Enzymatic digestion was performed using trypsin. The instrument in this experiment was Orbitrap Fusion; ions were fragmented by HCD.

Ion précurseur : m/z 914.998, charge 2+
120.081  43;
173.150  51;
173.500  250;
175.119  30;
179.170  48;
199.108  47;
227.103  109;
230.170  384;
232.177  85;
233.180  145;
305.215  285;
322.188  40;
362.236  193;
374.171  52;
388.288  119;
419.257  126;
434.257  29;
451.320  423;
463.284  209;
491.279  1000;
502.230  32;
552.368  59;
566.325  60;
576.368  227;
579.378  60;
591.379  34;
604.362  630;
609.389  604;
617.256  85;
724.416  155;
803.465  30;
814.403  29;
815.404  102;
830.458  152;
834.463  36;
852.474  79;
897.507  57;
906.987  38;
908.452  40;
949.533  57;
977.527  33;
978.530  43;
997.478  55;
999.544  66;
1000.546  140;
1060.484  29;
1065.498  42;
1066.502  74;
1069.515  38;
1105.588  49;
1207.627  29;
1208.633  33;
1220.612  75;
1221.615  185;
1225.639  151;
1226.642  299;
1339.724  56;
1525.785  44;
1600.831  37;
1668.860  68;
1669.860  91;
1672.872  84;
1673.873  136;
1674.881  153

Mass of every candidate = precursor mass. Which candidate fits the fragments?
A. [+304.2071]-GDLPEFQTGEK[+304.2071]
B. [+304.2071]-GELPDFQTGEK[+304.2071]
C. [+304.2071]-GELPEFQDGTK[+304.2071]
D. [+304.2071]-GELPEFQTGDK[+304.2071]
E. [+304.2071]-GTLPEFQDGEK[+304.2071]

Select C ([+304.2071]-GELPEFQDGTK[+304.2071]).

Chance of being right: 0.99
Assigned peaks: imm(F) at 120.08, int(PE-CO) at 199.11, int(PE) at 227.10, tag ion at 305.22, b1 at 362.24, int(PEF) at 374.17, y1 at 451.32, a2 at 463.28, b2 at 491.28, int(PEFQ) at 502.23, y2 at 552.37, a3 at 576.37, y3-H2O at 591.38, b3 at 604.36, y3 at 609.39, int(PEFQD) at 617.26, y4 at 724.42, b5 at 830.46, y5-H2O at 834.46, y5 at 852.47, a6 at 949.53, b6 at 977.53, y6 at 999.54, b7 at 1105.59, y8-H2O at 1207.63, y8-H2O isotope at 1208.63, b8 at 1220.61, y8 at 1225.64